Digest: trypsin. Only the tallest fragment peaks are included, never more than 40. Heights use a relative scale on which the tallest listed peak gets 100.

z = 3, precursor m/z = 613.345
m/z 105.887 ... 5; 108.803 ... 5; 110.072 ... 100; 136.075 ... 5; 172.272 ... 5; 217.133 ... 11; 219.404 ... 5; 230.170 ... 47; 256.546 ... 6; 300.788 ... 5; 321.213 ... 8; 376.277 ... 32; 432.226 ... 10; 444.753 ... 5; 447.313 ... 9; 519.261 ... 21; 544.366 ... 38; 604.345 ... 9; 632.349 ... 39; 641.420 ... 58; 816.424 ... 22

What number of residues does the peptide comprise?
Peptide length = 13 residues.

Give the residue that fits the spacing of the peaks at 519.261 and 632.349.
The spacing comes out at 113.088. That corresponds to leucine or isoleucine (L/I), residue mass 113.084.

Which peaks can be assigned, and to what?
376.277 y1 +K(tmt) | 447.313 y2 +A | 544.366 y3 +P | 641.420 y4 +P | 321.213 y4^2 | 432.226 b2 +(tmt)-SD | 519.261 b3 +S | 632.349 b4 +L | 816.424 b6 +PS | 110.072 imm. H | 230.170 intact tag

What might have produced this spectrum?
(tmt)-SDSLPSHPFPPAK(tmt) [confident]

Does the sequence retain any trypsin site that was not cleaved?
Count: 0.